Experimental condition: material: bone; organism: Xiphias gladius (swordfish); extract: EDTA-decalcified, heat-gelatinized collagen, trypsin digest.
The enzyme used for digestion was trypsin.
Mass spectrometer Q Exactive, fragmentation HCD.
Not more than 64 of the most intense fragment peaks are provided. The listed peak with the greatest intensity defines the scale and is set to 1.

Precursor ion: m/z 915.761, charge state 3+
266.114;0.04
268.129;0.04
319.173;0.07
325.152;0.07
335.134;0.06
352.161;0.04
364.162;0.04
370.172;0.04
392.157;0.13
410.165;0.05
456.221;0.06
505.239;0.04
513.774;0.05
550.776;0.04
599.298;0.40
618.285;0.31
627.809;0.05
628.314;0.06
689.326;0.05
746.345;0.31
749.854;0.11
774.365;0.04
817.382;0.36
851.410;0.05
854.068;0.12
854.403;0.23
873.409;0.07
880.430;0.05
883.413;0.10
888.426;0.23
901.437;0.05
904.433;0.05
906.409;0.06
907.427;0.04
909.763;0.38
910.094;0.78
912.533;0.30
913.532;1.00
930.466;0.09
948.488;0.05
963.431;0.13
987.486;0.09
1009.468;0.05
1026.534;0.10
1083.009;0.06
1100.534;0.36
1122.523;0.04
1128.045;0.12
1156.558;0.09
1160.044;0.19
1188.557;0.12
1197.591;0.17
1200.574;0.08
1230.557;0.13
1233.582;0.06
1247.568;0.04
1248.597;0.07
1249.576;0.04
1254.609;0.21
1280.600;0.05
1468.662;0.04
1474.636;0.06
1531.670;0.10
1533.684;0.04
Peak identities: 319.173 -> y3, 505.239 -> y5, 618.285 -> y6, 689.326 -> y7, 746.345 -> y8, 817.382 -> y9, 930.466 -> y10, 987.486 -> y11, 1100.534 -> y12, 550.776 -> y12++, 1197.591 -> y13, 599.298 -> y13++, 1254.609 -> y14, 627.809 -> y14++, 749.854 -> y16++, 883.413 -> y19++, 1083.009 -> y23++, 1280.600 -> y28++, 854.068 -> y28+++, 1247.568 -> b14, 266.114 -> b3-NH3, 906.409 -> b10-NH3, 963.431 -> b11-NH3, 1230.557 -> b14-NH3, 1474.636 -> b16-NH3, 1531.670 -> b17-NH3, 909.763 -> prec-H2O+++, 910.094 -> prec-NH3+++, 268.129 -> GPP(+15.99) internal, 325.152 -> GPP(+15.99)G internal, 628.314 -> y14++ isotope, 854.403 -> y28+++ isotope
Assignment: QGPGGPSGERGPP(+15.99)GP(+15.99)MGPP(+15.99)GLAGAP(+15.99)GESGR (low, 40%) or QGPGGPSGERGPP(+15.99)GPM(+15.99)GPP(+15.99)GLAGAP(+15.99)GESGR (very low, 30%) or none of these (very low, 30%)
The doubt is over which residue is modified.